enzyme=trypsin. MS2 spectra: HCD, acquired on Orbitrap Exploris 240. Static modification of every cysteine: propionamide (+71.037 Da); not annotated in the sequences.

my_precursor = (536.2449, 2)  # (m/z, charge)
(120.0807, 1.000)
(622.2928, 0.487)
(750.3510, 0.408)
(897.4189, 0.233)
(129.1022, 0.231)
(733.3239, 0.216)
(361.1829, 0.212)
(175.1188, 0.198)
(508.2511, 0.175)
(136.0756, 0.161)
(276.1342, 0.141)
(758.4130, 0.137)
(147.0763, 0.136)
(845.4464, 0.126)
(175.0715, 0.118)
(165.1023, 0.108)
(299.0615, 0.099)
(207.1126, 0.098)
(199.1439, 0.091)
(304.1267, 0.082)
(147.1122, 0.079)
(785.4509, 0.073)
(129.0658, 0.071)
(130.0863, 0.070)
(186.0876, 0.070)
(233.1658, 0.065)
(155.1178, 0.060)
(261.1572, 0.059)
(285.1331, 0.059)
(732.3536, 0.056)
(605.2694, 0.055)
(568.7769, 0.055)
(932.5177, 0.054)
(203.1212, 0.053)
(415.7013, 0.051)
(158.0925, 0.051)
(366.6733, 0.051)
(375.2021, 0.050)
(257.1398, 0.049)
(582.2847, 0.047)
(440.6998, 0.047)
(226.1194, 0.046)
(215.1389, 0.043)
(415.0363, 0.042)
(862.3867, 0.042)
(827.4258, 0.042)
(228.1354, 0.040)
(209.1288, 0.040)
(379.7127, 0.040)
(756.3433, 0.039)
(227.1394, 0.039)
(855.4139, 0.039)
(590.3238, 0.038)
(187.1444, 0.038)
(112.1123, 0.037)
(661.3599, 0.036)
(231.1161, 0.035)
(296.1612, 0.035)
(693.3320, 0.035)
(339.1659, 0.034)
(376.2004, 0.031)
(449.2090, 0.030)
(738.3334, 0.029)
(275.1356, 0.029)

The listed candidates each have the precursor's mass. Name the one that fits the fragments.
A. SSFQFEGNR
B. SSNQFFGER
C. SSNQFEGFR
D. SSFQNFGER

SSFQNFGER, labeled D. b and y ions matched in the spectrum: 6 for A, 6 for B, 5 for C and 8 for D.

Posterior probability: 99%
Matched peaks: y1 (175.1188) | y3 (361.1829) | y4 (508.2511) | y5 (622.2928) | y6 (750.3510) | y7 (897.4189) | y7^2 (449.2090) | b2 (175.0715) | y1-NH3 (158.0925) | y5-NH3 (605.2694) | y6-NH3 (733.3239) | y6-H2O^2 (366.6733) | y7-NH3^2 (440.6998) | b3-H2O (304.1267) | a2 (147.0763) | int(FQ) (276.1342) | imm F (120.0807)